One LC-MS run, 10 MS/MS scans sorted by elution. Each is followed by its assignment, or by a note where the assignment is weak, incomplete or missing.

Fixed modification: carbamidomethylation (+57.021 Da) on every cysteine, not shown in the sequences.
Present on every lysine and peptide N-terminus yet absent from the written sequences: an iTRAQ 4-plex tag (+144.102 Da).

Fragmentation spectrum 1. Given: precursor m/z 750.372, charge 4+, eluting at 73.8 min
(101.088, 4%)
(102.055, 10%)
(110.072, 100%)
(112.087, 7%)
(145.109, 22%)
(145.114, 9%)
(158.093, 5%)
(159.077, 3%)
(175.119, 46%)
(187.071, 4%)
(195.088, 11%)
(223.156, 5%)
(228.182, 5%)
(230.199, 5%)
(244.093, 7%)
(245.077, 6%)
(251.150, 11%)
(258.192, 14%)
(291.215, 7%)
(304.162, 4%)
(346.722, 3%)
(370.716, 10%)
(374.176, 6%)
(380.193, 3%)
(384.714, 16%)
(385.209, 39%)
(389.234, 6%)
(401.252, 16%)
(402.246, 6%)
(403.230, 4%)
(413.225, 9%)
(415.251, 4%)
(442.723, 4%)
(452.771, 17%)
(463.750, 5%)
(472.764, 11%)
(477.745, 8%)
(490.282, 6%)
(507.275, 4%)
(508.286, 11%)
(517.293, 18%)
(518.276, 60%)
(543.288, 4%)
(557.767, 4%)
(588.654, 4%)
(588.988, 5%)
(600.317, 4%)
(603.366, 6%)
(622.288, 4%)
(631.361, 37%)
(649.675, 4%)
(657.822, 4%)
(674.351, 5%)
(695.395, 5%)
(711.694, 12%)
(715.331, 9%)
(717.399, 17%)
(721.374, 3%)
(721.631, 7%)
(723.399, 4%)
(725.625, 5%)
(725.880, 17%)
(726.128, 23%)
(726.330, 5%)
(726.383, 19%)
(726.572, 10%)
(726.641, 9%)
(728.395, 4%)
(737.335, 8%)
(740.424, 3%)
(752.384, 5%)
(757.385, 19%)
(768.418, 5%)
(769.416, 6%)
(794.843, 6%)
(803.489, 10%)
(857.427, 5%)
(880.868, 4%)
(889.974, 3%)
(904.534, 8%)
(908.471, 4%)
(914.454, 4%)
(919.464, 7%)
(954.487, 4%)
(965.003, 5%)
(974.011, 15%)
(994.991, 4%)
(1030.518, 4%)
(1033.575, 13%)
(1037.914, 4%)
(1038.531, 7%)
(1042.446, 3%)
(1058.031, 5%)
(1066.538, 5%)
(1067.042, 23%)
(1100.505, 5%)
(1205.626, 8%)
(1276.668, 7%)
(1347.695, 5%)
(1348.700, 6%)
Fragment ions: y1 175.12, y2 304.16, y3 403.23, y6 803.49, y6^2+ 402.25, y7 904.53, y7^2+ 452.77, y8 1033.58, y8^2+ 517.29, y10 1205.63, y11 1276.67, y12 1347.70, y12^2+ 674.35, b1 258.19, b2 389.23, b3 518.28, b4 631.36, b5 768.42, b5^2+ 384.71, b6^2+ 413.23, b7 954.49, b7^2+ 477.75, y1-17 158.09, y8-18^2+ 508.29, y18-98^2+ 974.01, y19-98^2+ 1038.53, y20-98^2+ 1067.04, a1 230.20, a3 490.28, a4 603.37, a5 740.42, prec-98^4+ 725.88, int(TG) 159.08, int(GE) 187.07, int(HG) 195.09, int(LH-28) 223.16, int(GEG) 244.09, int(DE) 245.08, int(LH) 251.15, int(MEL) 374.18, int(ELH) 380.19, Imm-E 102.06, Imm-H 110.07, Imm-R-17 112.09, tag ion 145.11, prec-98^4+ 13C 726.13, prec-98^4+ 13C2 726.38, y12 13C 1348.70
Proposed peptide: LMELHGEGGSS(ph)GKAAGDETGAKVER
Estimated confidence: 0.50
Alternative assignments: LMELHGEGGS(ph)SGKAAGDETGAKVER [0.45]

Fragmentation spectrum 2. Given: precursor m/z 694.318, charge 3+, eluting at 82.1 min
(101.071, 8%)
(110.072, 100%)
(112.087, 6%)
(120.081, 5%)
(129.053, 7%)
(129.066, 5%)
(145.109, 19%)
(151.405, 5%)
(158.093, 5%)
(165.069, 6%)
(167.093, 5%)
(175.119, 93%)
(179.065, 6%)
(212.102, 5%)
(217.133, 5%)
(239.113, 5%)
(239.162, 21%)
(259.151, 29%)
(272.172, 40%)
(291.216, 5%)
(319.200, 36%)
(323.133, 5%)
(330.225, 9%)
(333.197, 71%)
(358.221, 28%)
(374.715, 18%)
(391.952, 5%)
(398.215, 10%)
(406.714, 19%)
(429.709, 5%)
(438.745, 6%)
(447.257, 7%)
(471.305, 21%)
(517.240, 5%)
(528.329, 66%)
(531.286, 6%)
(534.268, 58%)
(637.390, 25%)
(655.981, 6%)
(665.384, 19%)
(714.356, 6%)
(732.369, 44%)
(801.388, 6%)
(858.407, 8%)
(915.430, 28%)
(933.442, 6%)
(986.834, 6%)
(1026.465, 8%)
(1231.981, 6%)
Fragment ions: y1 175.12, y4 534.27, y6 732.37, b1 259.15, b2 358.22, b3 471.31, b4 528.33, b5 665.38, b5^2+ 333.20, b6^2+ 406.71, y1-17 158.09, y4-17 517.24, y6-18 714.36, y7-98 801.39, y8-98 858.41, y8-98^2+ 429.71, y9-98 915.43, a2 330.23, a5 637.39, Imm-Q 101.07, Imm-H 110.07, Imm-R-17 112.09, Imm-F 120.08, tag ion 145.11
Proposed peptide: NVLGHM(ox)QQGGS(ph)PTPFDR
Estimated confidence: 0.98
Theoretical neutral mass: 2079.9319 Da

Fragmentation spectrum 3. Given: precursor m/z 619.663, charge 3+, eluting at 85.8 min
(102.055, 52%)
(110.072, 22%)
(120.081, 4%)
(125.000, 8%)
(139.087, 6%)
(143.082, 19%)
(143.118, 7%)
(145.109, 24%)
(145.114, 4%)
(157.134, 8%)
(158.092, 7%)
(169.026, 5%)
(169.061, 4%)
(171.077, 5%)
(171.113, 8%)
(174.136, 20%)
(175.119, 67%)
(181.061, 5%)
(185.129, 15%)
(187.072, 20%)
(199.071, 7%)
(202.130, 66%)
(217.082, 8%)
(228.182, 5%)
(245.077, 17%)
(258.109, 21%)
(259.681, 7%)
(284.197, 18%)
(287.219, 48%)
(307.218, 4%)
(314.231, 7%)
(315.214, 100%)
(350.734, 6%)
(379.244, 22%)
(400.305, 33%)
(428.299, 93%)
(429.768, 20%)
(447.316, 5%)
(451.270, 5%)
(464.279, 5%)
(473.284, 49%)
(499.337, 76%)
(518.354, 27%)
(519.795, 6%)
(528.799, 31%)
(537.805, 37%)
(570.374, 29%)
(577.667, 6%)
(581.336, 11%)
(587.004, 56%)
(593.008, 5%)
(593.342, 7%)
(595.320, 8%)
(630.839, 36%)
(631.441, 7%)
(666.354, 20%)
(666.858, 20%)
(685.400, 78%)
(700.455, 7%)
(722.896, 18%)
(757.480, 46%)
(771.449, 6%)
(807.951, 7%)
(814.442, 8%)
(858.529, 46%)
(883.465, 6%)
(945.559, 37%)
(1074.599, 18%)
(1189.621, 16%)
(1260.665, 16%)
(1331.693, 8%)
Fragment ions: y1 175.12, y2 447.32, y3 518.35, y3^2+ 259.68, y4 631.44, b1 202.13, b2 315.21, b3 428.30, b4 499.34, b5 570.37, b6 685.40, b7 814.44, y1-17 158.09, y5-98 700.46, y5-98^2+ 350.73, y6-98 757.48, y6-98^2+ 379.24, y7-98 858.53, y7-98^2+ 429.77, y8-98 945.56, y8-98^2+ 473.28, y9-98 1074.60, y9-98^2+ 537.81, y10-98 1189.62, y10-98^2+ 595.32, y11-98 1260.67, y11-98^2+ 630.84, y12-98^2+ 666.35, y13-98^2+ 722.90, b8-18 883.47, a1 174.14, a2 287.22, a3 400.31, prec-98^3+ 587.00, int(AA) 143.08, int(LA-28) 157.13, int(LA) 185.13, int(AD) 187.07, int(ES-18) 199.07, int(ES) 217.08, int(DE) 245.08, int(AAD) 258.11, Imm-E 102.06, tag ion 145.11, y12-98^2+ 13C 666.86
Proposed peptide: GILAADESTGS(ph)IAKR
Estimated confidence: 0.99
Theoretical neutral mass: 1855.9648 Da

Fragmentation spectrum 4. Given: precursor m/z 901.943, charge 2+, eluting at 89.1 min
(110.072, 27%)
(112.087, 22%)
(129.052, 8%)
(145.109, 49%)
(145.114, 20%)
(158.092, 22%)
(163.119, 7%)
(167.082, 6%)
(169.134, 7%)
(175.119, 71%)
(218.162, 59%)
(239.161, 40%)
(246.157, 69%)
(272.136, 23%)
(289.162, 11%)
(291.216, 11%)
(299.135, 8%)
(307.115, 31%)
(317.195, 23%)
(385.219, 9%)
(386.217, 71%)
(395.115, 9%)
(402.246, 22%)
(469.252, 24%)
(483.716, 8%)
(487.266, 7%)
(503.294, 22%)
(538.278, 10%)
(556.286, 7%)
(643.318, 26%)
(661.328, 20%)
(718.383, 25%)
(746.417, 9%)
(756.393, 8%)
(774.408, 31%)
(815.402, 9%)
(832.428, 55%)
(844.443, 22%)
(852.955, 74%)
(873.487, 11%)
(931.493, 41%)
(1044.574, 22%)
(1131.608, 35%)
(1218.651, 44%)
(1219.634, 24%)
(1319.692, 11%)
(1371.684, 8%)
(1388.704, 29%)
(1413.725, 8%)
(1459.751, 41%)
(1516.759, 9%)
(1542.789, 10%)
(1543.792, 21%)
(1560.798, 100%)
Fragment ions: y1 175.12, y2 289.16, y3 402.25, y4 503.29, y6 718.38, y7 832.43, y8 931.49, y9 1044.57, y10 1131.61, y11 1218.65, y12 1319.69, b1 246.16, b2 317.20, y1-17 158.09, y2-17 272.14, y3-17 385.22, y7-17 815.40, y13-98 1388.70, y14-98 1459.75, b3-98 386.22, b4-98 487.27, b6-98 661.33, b7-98 774.41, b8-98 873.49, a1 218.16, prec-98^2+ 852.96, Imm-R-17 112.09, tag ion 145.11
Proposed peptide: TAS(ph)TSSLVNSQTLNR
Estimated confidence: 0.98
Theoretical neutral mass: 1801.8693 Da

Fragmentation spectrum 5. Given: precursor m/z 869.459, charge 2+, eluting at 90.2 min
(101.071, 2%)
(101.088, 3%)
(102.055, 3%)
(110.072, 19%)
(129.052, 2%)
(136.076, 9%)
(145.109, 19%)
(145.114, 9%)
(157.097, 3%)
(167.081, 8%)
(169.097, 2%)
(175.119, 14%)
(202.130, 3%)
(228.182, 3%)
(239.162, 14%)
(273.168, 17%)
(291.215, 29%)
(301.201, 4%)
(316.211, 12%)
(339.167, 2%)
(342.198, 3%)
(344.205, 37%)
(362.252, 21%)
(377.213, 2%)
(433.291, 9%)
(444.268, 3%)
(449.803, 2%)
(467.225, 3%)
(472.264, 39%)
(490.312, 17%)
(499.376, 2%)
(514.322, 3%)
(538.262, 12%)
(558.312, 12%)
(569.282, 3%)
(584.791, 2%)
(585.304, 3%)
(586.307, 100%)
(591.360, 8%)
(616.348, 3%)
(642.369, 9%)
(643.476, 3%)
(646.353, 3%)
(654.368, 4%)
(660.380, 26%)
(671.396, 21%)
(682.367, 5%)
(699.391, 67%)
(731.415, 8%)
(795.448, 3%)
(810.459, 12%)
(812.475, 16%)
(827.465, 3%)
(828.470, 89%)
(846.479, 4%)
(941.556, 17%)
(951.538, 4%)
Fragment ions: y1 291.22, y2 362.25, y3 433.29, y4 490.31, y5 591.36, b1 202.13, b2 273.17, b3 344.21, b4 472.26, b5 586.31, b6 699.39, b7 812.48, y6-98 660.38, y7-98 731.42, y8-98 828.47, y9-98 941.56, b5-17 569.28, b6-17 682.37, b7-17 795.45, a3 316.21, a4 444.27, a5 558.31, a6 671.40, int(PA) 169.10, Imm-Q 101.07, tag ion 145.11
Proposed peptide: GAAQNIIPAS(ph)TGAAK
Estimated confidence: 0.98
Theoretical neutral mass: 1736.9066 Da

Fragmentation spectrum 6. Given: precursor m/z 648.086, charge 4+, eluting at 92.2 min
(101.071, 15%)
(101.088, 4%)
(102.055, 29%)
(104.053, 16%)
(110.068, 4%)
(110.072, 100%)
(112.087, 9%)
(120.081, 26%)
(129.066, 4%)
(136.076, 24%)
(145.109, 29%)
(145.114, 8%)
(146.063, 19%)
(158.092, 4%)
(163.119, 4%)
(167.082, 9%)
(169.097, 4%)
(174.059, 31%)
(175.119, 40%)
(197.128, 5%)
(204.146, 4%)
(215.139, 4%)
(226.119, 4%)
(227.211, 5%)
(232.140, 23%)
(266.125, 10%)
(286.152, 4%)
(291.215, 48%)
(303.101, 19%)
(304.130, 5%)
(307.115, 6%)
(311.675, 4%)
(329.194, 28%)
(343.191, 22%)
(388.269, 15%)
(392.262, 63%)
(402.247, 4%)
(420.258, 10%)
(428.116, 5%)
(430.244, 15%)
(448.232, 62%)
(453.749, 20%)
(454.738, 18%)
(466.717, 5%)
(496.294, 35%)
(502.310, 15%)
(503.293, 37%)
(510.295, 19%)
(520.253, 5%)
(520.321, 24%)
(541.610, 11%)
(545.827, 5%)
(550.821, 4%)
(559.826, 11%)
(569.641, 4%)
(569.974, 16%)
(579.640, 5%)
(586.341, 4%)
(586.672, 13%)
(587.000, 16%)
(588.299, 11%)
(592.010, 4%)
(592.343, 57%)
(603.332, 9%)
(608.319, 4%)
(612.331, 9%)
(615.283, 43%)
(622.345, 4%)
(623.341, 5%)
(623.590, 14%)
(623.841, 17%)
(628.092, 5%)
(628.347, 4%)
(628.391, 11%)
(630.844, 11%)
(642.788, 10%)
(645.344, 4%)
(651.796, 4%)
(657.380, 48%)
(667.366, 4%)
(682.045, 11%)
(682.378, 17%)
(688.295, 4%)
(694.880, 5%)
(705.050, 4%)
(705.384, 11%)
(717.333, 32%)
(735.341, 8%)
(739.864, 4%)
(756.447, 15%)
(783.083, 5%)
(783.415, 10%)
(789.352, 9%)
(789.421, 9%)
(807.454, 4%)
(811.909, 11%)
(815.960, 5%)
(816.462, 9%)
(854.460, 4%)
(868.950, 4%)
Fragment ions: y1 291.22, y2 392.26, y3 520.32, y4 657.38, y4^2+ 329.19, y5 756.45, y8^2+ 628.39, y12^3+ 592.34, y15^3+ 682.05, b1 232.14, y3-18 502.31, y3-17 503.29, b3-98 448.23, b6-98 717.33, b12-98^2+ 811.91, a1 204.15, prec-98^4+ 623.59, int(HQ) 266.13, int(DFRT) 520.25, Imm-Q 101.07, Imm-H 110.07, Imm-R-17 112.09, Imm-F 120.08, tag ion 145.11, prec-98^4+ 13C 623.84, y15^3+ 13C 682.38
Proposed peptide: SFS(ph)PGDFRTDKNIVHQTK
Estimated confidence: 0.95
Theoretical neutral mass: 2588.3114 Da

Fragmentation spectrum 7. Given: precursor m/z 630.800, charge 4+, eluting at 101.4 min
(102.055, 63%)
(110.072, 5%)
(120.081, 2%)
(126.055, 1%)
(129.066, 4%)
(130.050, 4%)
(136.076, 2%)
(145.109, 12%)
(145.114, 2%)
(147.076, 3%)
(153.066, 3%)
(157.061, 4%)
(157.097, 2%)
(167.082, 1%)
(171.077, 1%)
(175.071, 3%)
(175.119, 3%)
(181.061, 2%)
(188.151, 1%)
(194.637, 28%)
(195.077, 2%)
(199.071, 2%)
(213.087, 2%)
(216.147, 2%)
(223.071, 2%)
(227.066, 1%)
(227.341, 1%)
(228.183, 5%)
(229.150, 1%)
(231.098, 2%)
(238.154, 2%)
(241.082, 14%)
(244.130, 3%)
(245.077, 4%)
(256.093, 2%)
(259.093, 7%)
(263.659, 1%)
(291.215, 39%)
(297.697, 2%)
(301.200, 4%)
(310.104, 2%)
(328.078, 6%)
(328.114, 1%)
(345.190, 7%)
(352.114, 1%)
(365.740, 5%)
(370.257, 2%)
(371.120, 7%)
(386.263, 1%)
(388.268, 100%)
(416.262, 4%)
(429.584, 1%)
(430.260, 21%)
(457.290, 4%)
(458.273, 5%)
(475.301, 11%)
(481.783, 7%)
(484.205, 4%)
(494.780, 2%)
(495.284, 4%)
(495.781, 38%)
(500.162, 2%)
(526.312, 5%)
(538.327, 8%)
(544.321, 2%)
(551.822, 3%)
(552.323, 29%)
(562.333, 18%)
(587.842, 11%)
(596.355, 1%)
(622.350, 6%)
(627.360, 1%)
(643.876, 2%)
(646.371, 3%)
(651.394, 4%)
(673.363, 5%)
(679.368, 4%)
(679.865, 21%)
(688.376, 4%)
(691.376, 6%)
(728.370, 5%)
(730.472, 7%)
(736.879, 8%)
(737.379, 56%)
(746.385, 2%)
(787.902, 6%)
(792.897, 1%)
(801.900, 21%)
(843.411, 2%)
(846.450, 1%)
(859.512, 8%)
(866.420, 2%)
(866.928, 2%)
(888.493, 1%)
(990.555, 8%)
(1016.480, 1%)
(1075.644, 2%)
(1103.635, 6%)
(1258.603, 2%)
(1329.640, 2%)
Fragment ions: y1 291.22, y2 388.27, y2^2+ 194.64, y3 475.30, y3^2+ 238.15, y4 562.33, y5 691.38, b1 216.15, b2 345.19, b3 458.27, b4 730.47, b4^2+ 365.74, b5 859.51, b5^2+ 430.26, b6 990.56, b6^2+ 495.78, b7 1103.64, b7^2+ 552.32, b8^2+ 587.84, y2-18 370.26, y3-18 457.29, y3-18^2+ 229.15, y4-18 544.32, y5-18 673.36, b9-98^2+ 622.35, b10-98^2+ 679.87, b11-98^2+ 737.38, b12-98^2+ 801.90, b13-98^2+ 866.42, a1 188.15, a7 1075.64, int(SS-28) 147.08, int(SS-18) 157.06, int(SS) 175.07, int(DE-18) 227.07, int(EE-28) 231.10, int(EE-18) 241.08, int(DE) 245.08, int(EE) 259.09, int(IKEM) 646.37, Imm-E 102.06, tag ion 145.11, b13-98^2+ 13C 866.93
Proposed peptide: AEIKEMLAS(ph)DDEEESSPK
Estimated confidence: 0.99
Theoretical neutral mass: 2519.1716 Da

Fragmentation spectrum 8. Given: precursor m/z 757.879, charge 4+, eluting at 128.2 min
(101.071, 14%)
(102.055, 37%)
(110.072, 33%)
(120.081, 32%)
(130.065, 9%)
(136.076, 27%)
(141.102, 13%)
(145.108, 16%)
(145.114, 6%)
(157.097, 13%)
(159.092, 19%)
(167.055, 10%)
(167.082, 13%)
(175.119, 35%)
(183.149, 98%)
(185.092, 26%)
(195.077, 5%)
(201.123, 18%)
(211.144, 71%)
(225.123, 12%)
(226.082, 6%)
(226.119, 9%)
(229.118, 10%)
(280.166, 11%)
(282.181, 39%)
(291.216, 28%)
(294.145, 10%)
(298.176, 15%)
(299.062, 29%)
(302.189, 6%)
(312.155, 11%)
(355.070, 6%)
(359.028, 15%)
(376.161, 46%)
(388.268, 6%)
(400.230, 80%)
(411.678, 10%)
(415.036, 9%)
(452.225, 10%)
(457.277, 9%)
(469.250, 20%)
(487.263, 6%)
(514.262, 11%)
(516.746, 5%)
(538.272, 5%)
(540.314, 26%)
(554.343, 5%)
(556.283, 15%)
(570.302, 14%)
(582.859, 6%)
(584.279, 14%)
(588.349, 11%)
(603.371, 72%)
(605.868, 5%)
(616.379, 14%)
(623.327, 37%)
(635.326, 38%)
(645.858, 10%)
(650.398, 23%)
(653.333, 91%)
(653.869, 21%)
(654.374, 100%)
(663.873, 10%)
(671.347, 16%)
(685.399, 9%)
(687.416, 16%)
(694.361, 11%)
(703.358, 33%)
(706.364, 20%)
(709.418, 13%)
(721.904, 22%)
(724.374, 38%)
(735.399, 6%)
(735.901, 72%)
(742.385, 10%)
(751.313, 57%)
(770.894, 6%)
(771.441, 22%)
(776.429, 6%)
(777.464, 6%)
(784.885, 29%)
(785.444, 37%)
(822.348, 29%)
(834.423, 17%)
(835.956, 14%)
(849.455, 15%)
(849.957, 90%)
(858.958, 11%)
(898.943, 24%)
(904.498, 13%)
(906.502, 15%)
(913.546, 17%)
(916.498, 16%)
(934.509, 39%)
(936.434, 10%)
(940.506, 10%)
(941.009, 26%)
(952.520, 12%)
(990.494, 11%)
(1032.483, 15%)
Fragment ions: y1 175.12, y3 400.23, y6 751.31, y6^2+ 376.16, y7 822.35, y7^2+ 411.68, y9 1032.48, y9^2+ 516.75, b3 603.37, b3^2+ 302.19, b6 913.55, b6^2+ 457.28, b10^2+ 703.36, b11^2+ 784.89, b12^2+ 834.42, b13^2+ 898.94, y4-98 469.25, y5-98 556.28, y6-98 653.33, y7-98 724.37, y9-98 934.51, b8-98^2+ 540.31, b10-98^2+ 654.37, b11-98^2+ 735.90, b13-98^2+ 849.96, b14-98^2+ 906.50, b15-17^2+ 990.49, int(SP-28) 157.10, int(SP-18) 167.08, int(PL-28) 183.15, int(SP) 185.09, int(LS) 201.12, int(PL) 211.14, int(PQ) 226.12, int(LD) 229.12, int(LSP-18) 280.17, int(PLA) 282.18, int(LSP) 298.18, Imm-Q 101.07, Imm-E 102.06, Imm-Y 136.08, tag ion 145.11
Proposed peptide: KADGPRPS(ph)LDYVELSPLAPSS(ph)PQR
Estimated confidence: 0.85
Alternative assignments: KADGPRPS(ph)LDYVELSPLAPS(ph)SPQR [0.10]
Theoretical neutral mass: 3027.4712 Da

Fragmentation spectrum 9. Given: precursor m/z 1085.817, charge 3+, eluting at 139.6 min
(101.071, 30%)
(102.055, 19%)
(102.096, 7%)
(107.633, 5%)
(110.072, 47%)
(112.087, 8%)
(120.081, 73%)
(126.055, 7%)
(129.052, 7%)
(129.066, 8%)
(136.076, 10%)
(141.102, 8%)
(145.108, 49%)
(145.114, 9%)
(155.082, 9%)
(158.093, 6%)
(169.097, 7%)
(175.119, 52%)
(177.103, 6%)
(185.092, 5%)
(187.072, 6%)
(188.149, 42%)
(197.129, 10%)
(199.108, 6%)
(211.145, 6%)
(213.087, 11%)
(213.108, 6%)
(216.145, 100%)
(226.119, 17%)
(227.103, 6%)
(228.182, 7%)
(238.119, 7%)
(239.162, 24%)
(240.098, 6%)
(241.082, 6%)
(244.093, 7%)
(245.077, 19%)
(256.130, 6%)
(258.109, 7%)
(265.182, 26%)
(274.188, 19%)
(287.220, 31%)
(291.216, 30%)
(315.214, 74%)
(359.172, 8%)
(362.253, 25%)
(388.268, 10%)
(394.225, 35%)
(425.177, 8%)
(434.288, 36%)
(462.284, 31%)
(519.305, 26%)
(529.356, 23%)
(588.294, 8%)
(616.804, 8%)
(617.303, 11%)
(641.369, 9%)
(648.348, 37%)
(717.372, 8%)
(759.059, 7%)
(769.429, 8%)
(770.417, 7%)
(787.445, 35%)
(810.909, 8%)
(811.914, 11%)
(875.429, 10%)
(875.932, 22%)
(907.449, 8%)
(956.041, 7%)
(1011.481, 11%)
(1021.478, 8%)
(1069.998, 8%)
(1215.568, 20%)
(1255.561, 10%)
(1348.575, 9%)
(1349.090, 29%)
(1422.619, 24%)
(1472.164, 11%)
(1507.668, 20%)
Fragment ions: y1 175.12, y2 274.19, y4 529.36, y4^2+ 265.18, y6 787.45, y6^2+ 394.23, b1 216.15, b2 315.21, b3 462.28, b4 519.31, b5 648.35, y1-17 158.09, y5-17 641.37, y6-18 769.43, y6-17 770.42, y10-98^2+ 588.29, y11-98^2+ 616.80, y14-98^2+ 810.91, y15-98^2+ 875.43, b6-18 717.37, a1 188.15, a2 287.22, a3 434.29, int(GE) 187.07, int(EQ-18) 240.10, int(ED) 245.08, int(EQ) 258.11, Imm-Q 101.07, Imm-E 102.06, Imm-R-17 112.09, Imm-F 120.08, tag ion 145.11, y11-98^2+ 13C 617.30
Proposed peptide: AVFGESGGGGGSGEDEQFLGFGS(ph)DEEVRVR
Estimated confidence: 0.80
Alternative assignments: AVFGES(ph)GGGGGSGEDEQFLGFGSDEEVRVR [0.10]

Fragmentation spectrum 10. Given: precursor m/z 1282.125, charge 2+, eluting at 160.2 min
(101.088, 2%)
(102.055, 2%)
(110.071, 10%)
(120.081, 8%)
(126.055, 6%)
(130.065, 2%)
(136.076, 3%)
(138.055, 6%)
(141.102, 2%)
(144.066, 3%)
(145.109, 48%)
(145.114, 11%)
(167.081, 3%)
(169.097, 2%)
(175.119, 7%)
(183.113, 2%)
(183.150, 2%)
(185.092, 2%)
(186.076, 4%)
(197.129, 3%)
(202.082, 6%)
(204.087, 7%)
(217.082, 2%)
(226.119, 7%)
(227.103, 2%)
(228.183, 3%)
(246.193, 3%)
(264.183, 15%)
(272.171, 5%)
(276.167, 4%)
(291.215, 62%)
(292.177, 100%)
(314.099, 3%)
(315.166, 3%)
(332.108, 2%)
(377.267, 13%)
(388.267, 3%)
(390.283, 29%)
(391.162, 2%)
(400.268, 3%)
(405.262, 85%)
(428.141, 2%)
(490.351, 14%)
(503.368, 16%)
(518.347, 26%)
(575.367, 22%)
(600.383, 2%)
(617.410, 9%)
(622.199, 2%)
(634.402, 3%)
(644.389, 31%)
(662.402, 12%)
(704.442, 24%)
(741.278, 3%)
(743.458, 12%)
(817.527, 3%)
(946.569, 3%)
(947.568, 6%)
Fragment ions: y1 291.22, y2 390.28, y3 503.37, y4 617.41, y5 704.44, y6 817.53, y7 946.57, b1 292.18, b2 405.26, b3 518.35, b4 575.37, b5 662.40, y4-17 600.38, b5-18 644.39, b6-18 743.46, a1 264.18, a2 377.27, a3 490.35, a5 634.40, int(NS) 202.08, int(SE) 217.08, int(SED-18) 314.10, int(ISN) 315.17, int(SED) 332.11, Imm-E 102.06, Imm-F 120.08, tag ion 145.11
Proposed peptide: FIIGSVS(ph)EDNSEDEISNLVK
Estimated confidence: 0.55
Alternative assignments: FIIGSVSEDNS(ph)EDEISNLVK [0.20]; FIIGS(ph)VSEDNSEDEISNLVK [0.20]

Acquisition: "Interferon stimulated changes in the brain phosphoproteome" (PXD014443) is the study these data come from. Sample source (organism): Mus musculus. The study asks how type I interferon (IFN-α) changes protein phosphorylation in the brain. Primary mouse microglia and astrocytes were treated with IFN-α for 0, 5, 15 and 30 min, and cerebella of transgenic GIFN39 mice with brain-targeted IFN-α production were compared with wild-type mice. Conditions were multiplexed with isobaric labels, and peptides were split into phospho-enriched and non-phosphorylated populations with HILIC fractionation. The sample: material: primary astrocytes; extract: singly phosphorylated peptides; fraction: 2. Digested with trypsin. The spectra were recorded on Q Exactive.